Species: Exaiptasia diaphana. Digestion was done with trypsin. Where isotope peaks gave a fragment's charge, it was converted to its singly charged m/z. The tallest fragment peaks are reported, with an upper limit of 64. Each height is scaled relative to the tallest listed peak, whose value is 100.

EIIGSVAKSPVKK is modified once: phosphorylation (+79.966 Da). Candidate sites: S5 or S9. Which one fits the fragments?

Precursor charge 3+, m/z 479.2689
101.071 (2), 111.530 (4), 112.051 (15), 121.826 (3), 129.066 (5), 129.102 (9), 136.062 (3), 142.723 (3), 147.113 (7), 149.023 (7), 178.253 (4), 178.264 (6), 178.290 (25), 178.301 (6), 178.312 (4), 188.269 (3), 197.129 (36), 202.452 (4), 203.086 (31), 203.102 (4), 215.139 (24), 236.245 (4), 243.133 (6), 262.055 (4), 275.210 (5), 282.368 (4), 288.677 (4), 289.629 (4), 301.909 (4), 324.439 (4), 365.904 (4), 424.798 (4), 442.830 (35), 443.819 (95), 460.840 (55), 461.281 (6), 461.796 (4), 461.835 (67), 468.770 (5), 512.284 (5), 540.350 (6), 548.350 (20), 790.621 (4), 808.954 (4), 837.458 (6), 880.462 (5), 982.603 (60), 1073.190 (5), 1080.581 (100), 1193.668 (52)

EIIGSVAKS(+79.97)PVKK, modified at S9. y8++ at 468.770 and y7 at 837.458 can be matched with the modification on S9, but not with it on S5.

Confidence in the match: very high, 99%
Identified fragments: 129.10 is y1-H2O | 147.11 is y1 | 215.14 is a2 | 243.13 is b2 | 275.21 is y2 | 468.77 is y8++ | 512.28 is y9++ | 540.35 is y5-H3PO4 | 548.35 is y11-H3PO4++ | 837.46 is y7 | 982.60 is y10-H3PO4 | 1080.58 is y10 | 1193.67 is y11